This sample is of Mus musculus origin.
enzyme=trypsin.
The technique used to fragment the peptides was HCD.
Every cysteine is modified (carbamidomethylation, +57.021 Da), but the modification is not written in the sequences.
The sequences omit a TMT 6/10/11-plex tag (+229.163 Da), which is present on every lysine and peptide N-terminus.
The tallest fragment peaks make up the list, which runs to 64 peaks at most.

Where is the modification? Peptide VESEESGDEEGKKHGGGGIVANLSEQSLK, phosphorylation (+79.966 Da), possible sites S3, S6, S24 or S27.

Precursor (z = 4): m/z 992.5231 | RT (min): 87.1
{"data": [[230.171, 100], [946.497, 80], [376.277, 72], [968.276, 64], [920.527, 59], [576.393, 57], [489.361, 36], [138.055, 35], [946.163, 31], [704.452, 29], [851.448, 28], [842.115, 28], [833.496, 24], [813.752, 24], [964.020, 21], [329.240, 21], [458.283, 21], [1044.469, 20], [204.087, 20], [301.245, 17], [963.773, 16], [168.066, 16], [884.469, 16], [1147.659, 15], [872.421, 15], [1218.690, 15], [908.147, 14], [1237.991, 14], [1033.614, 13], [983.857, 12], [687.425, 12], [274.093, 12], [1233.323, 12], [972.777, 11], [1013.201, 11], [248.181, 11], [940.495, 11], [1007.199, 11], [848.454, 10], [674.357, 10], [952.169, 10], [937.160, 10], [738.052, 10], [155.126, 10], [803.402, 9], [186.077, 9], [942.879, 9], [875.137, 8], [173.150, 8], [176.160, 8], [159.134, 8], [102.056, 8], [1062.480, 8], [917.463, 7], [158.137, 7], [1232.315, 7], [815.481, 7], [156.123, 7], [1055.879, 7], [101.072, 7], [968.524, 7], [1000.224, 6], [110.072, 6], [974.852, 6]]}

S6 is the site: VESEES(+79.97)GDEEGKKHGGGGIVANLSEQSLK. Placement on S6 fits b4 at 674.357 and b5 at 803.402; placement on S3 does not. Supporting ion data: y6 at 920.527, y8 at 1147.659 and y9 at 1218.690. Fit: S6, not S24. Judged by y3 at 576.393, y4 at 704.452 and y6 at 920.527, the fit is to S6 and not to S27.

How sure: 0.99
Assignments: imm(Q) at 101.072; imm(E) at 102.056; imm(H) at 110.072; intact tag at 230.171; a1 at 301.245; b1 at 329.240; y1 at 376.277; b2 at 458.283; y2 at 489.361; y3 at 576.393; b4 at 674.357; y4-NH3 at 687.425; y4 at 704.452; b5 at 803.402; y5-H2O at 815.481; y5 at 833.496; b6-H3PO4 at 872.421; y6 at 920.527; y7 at 1033.614; b8-H3PO4 at 1044.469; y8 at 1147.659; y9 at 1218.690